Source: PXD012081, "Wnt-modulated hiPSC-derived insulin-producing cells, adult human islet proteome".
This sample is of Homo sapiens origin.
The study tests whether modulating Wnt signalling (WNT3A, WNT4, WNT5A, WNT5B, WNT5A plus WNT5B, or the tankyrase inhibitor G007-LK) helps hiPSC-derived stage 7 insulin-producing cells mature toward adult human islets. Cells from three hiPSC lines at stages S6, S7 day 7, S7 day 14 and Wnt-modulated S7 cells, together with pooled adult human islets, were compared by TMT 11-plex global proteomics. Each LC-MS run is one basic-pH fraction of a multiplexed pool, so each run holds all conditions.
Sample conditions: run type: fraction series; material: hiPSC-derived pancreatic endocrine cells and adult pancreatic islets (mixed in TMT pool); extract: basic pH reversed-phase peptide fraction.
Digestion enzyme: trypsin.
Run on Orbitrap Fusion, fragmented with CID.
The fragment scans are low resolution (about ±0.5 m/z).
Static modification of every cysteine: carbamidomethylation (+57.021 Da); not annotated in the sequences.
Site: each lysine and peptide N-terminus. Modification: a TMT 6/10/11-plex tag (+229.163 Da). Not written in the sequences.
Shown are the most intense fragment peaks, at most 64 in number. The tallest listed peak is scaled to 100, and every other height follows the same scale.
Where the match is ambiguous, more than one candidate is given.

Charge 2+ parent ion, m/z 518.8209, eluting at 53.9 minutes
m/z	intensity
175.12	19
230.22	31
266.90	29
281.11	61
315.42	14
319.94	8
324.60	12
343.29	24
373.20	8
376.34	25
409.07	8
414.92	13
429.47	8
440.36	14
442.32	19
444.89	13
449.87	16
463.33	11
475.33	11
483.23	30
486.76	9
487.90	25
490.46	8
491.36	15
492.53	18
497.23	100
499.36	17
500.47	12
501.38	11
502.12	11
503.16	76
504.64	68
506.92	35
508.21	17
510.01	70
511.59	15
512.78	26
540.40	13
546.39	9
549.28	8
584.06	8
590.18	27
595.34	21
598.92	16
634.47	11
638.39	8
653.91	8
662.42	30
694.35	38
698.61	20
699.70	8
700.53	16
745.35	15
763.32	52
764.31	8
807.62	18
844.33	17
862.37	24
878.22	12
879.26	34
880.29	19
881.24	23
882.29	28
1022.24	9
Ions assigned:
* 175.12 = y1
* 595.34 = y5
* 694.35 = y6
* 343.29 = b1
* 442.32 = b2
* 499.36 = b3
* 662.42 = b4
* 763.32 = b5
* 862.37 = b6
* 745.35 = b5-18
* 510.01 = parent-18^2
* 764.31 = b5 13C
Assignment: LVGYTVR
Assignment confidence: 98%
Mods: only the fixed ones
Formula: C45[13C]4H82N11[15N]O12
Calculated mass: 1035.6280 Da
Bond coverage: 6 of 6
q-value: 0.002
Protein: ATP-dependent RNA helicase DHX33 (DHX33, Q9H6R0)
Neutral mass: 1035.627 Da
Order not shown by the fragments: none